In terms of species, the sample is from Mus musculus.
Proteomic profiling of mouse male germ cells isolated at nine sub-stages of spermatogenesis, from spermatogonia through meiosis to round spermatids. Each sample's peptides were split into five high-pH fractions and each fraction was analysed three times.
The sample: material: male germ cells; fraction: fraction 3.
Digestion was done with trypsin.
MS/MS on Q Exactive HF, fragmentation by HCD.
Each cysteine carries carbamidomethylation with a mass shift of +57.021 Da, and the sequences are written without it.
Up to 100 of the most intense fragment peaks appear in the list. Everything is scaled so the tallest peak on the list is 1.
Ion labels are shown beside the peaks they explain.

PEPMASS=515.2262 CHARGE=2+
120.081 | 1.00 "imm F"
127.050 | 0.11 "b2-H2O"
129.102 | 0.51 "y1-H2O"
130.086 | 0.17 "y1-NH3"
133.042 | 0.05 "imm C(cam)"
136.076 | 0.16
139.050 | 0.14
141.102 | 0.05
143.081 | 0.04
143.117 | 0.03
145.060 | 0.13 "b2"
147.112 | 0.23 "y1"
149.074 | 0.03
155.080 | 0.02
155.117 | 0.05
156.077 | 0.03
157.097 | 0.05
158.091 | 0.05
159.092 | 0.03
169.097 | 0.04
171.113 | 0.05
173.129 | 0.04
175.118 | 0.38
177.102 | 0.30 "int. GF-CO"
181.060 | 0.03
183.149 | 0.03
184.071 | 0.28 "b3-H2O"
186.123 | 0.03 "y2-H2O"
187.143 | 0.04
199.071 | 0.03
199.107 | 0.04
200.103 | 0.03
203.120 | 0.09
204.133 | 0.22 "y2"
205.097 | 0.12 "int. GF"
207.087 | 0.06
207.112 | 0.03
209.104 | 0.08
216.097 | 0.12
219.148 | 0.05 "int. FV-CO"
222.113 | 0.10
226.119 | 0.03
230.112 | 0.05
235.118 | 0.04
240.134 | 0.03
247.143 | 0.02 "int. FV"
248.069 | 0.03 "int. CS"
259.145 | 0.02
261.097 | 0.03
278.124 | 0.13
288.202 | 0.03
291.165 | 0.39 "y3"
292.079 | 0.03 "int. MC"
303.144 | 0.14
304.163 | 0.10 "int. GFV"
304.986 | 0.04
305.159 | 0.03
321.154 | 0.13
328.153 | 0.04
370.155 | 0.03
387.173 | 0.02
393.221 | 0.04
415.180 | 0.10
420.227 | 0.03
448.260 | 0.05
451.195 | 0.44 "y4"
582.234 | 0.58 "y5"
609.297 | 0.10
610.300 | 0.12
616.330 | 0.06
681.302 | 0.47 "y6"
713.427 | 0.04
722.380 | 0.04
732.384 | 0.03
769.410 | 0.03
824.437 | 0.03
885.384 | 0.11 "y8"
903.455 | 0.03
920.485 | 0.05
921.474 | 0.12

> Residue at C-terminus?
Lysine [K].

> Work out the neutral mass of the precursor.
1028.438 Da, found by subtracting 1.00728 from the m/z and multiplying the difference by 2.

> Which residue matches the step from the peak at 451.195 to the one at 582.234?
The match is methionine (M): gap 131.039, residue mass 131.040.

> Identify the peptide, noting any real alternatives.
GSGFVMCSGK, probability 99%